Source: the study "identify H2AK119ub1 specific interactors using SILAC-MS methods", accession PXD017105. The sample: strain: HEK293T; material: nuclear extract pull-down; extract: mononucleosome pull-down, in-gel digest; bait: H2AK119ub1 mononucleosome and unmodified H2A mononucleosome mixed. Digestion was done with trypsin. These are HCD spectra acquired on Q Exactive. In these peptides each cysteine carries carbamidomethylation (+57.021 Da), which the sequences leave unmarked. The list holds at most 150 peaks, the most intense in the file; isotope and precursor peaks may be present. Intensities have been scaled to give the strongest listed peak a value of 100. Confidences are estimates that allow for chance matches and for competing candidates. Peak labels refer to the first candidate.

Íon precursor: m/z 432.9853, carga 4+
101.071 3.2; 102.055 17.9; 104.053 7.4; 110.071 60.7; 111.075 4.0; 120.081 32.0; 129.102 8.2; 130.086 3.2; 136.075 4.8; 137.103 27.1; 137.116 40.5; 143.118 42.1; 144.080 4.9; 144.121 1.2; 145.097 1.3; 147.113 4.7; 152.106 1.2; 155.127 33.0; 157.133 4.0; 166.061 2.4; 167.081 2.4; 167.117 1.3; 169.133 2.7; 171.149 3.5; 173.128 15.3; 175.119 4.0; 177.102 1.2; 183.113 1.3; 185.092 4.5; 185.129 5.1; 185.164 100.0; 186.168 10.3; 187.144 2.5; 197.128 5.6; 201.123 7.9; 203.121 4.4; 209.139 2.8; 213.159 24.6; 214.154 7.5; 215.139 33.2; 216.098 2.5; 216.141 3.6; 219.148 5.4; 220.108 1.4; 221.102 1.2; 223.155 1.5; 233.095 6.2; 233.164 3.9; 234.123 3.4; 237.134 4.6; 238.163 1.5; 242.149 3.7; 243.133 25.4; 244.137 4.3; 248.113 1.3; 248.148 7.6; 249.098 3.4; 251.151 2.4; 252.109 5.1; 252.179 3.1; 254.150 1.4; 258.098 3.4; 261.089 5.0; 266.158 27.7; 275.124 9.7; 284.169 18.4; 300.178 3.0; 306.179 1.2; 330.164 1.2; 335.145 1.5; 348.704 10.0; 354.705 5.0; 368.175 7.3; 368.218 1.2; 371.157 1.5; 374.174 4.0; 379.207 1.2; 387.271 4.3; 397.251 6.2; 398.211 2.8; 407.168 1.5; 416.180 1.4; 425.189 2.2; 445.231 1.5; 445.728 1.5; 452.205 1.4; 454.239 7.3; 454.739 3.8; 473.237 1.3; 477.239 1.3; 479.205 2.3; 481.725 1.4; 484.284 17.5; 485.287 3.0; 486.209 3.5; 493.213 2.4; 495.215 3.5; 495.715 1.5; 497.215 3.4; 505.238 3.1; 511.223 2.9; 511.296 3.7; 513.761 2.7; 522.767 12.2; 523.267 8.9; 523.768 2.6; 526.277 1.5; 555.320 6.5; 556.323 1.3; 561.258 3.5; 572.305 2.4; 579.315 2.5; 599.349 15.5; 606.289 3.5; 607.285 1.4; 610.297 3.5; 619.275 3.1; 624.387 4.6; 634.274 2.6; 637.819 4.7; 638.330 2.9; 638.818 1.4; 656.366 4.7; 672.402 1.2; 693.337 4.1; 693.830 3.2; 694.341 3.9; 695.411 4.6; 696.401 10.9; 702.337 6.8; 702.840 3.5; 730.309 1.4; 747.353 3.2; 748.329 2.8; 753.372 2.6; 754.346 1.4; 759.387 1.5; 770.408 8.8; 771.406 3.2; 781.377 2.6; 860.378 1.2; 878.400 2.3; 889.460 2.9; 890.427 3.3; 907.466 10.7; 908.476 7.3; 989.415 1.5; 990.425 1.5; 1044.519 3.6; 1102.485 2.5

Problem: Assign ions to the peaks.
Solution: 155.127 is y1 +K[Label:13C(6)15N(2)], 284.169 is y2 +E, 397.251 is y3 +L, 484.284 is y4 +S, 555.320 is y5 +A, 656.366 is y6 +T, 770.408 is y7 +N, 907.466 is y8 +H, 454.239 is y8^2, 1044.519 is y9 +H, 522.767 is y9^2, 572.305 is y10^2 +V, 637.819 is y11^2 +M, 702.337 is y12^2 +E, 213.159 is b2 +LV, 137.116 is y1-H2O, 266.158 is y2-H2O, 753.372 is y7-NH3, 889.460 is y8-H2O, 445.231 is y8-H2O^2, 513.761 is y9-H2O^2, 693.337 is y12-H2O^2, 185.164 is a2, 173.128 is int. SL-CO, 183.113 is int. SL-H2O, 201.123 is int. SL, 209.139 is int. VH-CO, 215.139 is int. LE-CO, 216.098 is int. NT, 233.095 is int. EM-CO, 237.134 is int. VH, 243.133 is int. LE, 252.109 is int. HN, 261.089 is int. EM, 275.124 is int. HH, 330.164 is int. SLE, 368.175 is int. MVH, 374.174 is int. LEM, 473.237 is int. VLEM, 497.215 is int. EMVH, 102.055 is E immonium, 104.053 is M immonium, 110.071 is H immonium, 111.075 is H immonium isotope, 186.168 is a2 isotope, 216.141 is int. LE-CO isotope, 244.137 is int. LE isotope, 454.739 is y8^2 isotope, 485.287 is y4 isotope, 523.267 is y9^2 isotope, 523.768 is y9^2 2nd isotope, 556.323 is y5 isotope, 702.840 is y12^2 isotope, 771.406 is y7 isotope, 908.476 is y8 isotope

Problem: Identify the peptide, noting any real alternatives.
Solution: LVLEMVHHNTASLEK[Label:13C(6)15N(2)] [99%]

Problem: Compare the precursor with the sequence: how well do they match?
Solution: That is an error of +0.1 ppm, since the calculated m/z is 432.9853.

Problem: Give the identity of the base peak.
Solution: Ion a2 is the peak at m/z 185.164: the first 2 residues (LV), charge 1+, minus CO.

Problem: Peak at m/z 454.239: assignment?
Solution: Identity of m/z 454.239: y8^2 - the last 8 residues (HNTASLEK), charge 2+.

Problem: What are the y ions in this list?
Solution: y1, y2, y3, y4, y5, y6, y7, y8, y9, y10, y11 and y12.